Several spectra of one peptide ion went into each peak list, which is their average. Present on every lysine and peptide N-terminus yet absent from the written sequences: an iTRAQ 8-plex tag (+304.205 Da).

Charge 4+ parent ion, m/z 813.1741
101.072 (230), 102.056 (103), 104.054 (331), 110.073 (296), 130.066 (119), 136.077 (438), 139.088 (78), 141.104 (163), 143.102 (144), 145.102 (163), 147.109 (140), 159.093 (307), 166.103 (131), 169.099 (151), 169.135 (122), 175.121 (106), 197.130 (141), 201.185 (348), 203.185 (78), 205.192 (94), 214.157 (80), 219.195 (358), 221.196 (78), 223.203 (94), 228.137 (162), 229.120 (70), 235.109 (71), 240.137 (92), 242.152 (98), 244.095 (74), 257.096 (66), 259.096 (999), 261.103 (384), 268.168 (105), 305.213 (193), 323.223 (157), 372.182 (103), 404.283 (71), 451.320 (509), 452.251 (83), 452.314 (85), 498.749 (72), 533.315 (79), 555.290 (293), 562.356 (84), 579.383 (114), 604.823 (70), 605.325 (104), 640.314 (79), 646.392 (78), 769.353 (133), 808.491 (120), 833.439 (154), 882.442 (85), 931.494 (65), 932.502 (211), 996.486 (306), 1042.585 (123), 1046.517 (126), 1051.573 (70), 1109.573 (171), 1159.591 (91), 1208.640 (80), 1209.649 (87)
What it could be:
  M[Oxidation]GMELNLVQLIAYTDWNETQQK | 0.80
  MGM[Oxidation]ELNLVQLIAYTDWNETQQK | 0.20
These differ only in where the modification sits.
Protein: Glycerophosphodiester phosphodiesterase, periplasmic (glpQ, P09394) | Species: Escherichia coli
Interpreted peaks (first sequence): 101.072 immonium Q, 102.056 immonium E, 104.054 immonium M, 136.077 immonium Y, 159.093 immonium W, 305.213 whole tag, 451.320 y1, 452.251 b1, 562.356 y2-17, 579.383 y2, 640.314 b3, 769.353 b4, 808.491 y4, 882.442 b5, 996.486 b6, 1051.573 y6, 1109.573 b7, 1208.640 b8, 1209.649 b8 13C

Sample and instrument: Species: Escherichia coli. For these spectra the fragmentation method was HCD.